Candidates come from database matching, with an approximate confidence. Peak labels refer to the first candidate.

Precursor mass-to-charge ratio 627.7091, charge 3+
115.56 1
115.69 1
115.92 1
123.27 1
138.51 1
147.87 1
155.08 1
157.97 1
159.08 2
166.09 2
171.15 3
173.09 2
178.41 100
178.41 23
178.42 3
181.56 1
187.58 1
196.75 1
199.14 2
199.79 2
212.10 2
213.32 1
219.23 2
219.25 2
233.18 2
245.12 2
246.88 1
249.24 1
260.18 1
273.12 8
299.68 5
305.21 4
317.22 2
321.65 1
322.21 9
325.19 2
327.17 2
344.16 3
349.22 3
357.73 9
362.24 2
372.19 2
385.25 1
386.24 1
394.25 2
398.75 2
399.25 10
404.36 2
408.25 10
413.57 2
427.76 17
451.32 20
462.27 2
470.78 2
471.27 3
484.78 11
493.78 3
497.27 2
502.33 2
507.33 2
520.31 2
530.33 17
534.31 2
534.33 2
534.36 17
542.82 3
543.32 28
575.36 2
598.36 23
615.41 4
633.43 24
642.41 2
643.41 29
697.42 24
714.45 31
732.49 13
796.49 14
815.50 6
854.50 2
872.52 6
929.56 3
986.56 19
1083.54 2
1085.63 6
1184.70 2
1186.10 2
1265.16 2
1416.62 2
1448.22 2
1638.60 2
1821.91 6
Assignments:
451.32 y1
598.36 y2
299.68 y2++
697.42 y3
349.22 y3++
796.49 y4
398.75 y4++
362.24 b1
530.33 b3
643.41 b4
714.45 b5
815.50 b6
872.52 b7
986.56 b8
1085.63 b9
1184.70 b10
534.36 y2-CH4SO
633.43 y3-CH4SO
317.22 y3-CH4SO++
732.49 y4-CH4SO
854.50 b7-H2O
502.33 a3
615.41 a4
273.12 internal-TGN
344.16 internal-ATGN
372.19 internal-TGNV
305.21 intact tag
Shortlist: {"(+304.21)-GPALATGNVVVM(+15.99)K(+304.21)": 0.99}
Modifications: a TMTpro tag on the N-terminus, oxidation on M12 and a TMTpro tag on K13
Monoisotopic mass: 1880.1051 Da
Mass error: +0.2 ppm
Explained intensity: 48%
Cleavages seen: 11 of 12
Measured neutral mass: 1880.105 Da
Peptide ends: one end was not made by the enzyme
Order not fixed by the main ion series: P2-A3

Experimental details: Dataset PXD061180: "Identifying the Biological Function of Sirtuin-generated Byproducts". Sample organism: Homo sapiens. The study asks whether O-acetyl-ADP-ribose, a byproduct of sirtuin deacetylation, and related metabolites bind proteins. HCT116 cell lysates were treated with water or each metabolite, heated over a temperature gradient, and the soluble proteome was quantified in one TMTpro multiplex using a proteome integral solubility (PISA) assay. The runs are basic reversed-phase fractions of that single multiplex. The sample: strain: HCT116; material: cell lysate; extract: soluble fraction after 48-58 °C heat gradient; multiplexed treatments: water control, O-acetyl-ADP-ribose, ADP-ribose, nicotinamide, NAD, AMP (1 mM each). The digestion used trypsin. Instrument: Orbitrap Fusion Lumos, HCD.